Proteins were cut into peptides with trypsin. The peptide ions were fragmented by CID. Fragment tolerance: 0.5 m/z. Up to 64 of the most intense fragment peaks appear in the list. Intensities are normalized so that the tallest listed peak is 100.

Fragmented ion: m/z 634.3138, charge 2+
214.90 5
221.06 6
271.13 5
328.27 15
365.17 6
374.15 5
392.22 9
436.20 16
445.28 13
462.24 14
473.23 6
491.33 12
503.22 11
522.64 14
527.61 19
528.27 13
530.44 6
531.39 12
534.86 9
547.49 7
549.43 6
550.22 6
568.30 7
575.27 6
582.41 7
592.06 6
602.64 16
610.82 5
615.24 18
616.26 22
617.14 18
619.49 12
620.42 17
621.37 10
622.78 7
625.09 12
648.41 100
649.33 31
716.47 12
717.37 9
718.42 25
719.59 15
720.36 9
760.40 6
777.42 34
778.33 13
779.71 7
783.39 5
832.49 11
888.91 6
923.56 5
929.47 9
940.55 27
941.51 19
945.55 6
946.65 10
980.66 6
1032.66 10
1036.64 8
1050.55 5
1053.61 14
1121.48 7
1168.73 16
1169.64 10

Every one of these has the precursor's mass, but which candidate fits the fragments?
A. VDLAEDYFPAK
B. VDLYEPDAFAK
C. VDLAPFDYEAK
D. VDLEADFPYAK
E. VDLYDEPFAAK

B
b and y ion matches: 11 for A, 16 for B, 9 for C, 10 for D and 12 for E.

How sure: 99%
Ions assigned: 365.17 (y3) | 436.20 (y4) | 648.41 (y6) | 777.42 (y7) | 940.55 (y8) | 1053.61 (y9) | 527.61 (y9²⁺) | 1168.73 (y10) | 328.27 (b3) | 491.33 (b4) | 620.42 (b5) | 832.49 (b7) | 1050.55 (b9) | 1121.48 (b10) | 760.40 (y7-NH3) | 923.56 (y8-NH3) | 473.23 (b4-H2O) | 649.33 (y6 isotope) | 778.33 (y7 isotope) | 941.51 (y8 isotope) | 1169.64 (y10 isotope)